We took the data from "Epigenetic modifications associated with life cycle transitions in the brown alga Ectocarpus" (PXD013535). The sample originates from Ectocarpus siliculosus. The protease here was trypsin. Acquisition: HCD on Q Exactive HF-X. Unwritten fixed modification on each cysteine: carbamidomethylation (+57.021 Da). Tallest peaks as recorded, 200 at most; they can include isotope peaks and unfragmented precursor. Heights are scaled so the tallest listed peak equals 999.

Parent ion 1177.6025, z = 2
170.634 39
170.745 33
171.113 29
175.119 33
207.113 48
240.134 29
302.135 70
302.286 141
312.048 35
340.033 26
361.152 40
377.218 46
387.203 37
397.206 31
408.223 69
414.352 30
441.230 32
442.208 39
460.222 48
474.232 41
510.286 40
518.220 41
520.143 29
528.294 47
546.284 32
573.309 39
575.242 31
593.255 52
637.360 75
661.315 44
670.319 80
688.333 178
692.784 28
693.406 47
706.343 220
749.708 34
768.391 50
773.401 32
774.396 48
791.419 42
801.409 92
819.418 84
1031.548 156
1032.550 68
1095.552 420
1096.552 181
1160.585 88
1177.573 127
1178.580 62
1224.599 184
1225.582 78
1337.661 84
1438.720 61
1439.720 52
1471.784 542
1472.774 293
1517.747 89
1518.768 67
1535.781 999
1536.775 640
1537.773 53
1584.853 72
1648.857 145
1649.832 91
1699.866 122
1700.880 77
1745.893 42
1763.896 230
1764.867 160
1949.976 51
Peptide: IGSFSVDLPTLEPM[Oxidation]VDRTFTL
Match confidence: high
Modifications: oxidation on M14 | Monoisotopic mass: 2353.1875 Da | Mass error: +1.2 ppm | Matched intensity: 68% | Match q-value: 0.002 | Protein's organism: Ectocarpus siliculosus | Observed mass: 2353.190 Da
What each peak is:
b2: 171.113
b3-H2O: 240.134
int(SVD): 302.135
b4-H2O: 387.203
b5-H2O: 474.232
b6-H2O: 573.309
y5: 637.360
b7-H2O: 688.333
b7: 706.343
y13(2+): 768.391
b8-H2O: 801.409
b8: 819.418
y9-CH4SO: 1031.548
y9-CH4SO M+1: 1032.550
y9: 1095.552
y9 M+1: 1096.552
y10-CH4SO: 1160.585
y10: 1224.599
y11: 1337.661
y12: 1438.720
y12 M+1: 1439.720
y13-CH4SO: 1471.784
y13-H2O: 1517.747
y13: 1535.781
y13 M+1: 1536.775
y13 M+2: 1537.773
y14-CH4SO: 1584.853
y14: 1648.857
y15-H2O: 1745.893
y15: 1763.896
y17: 1949.976